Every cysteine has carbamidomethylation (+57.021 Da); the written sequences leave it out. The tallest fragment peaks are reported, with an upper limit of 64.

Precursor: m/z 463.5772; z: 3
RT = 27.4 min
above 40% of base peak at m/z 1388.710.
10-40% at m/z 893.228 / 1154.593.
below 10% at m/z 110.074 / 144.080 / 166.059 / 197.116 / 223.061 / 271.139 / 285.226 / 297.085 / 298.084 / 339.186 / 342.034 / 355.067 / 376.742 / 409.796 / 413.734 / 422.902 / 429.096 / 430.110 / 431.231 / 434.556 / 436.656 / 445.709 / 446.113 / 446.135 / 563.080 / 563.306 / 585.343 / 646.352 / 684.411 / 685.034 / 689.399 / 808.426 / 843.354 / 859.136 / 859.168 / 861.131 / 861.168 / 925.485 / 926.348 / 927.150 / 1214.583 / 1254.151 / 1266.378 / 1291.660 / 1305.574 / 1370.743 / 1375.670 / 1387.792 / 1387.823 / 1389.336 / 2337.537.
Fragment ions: 1154.593 -> y9; 1291.660 -> y10 +H; 1214.583 -> b10; 808.426 -> b7-18; 1388.710 -> precursor; 110.074 -> Imm-H
Plausible peptides:
* PHQVQVHPQYR [30%]
* PRITDESAEKSR [5%]
* something unlisted [65%]
The evidence is split between these peptides.

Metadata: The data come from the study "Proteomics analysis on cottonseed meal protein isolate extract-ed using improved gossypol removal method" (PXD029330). Species: Gossypium hirsutum. Conditions of this sample: material: cottonseed meal protein isolate; treatment: gossypol removal (phosphoric acid in ethanol). The digest was prepared with trypsin. Mass spectrometer: TripleTOF 6600.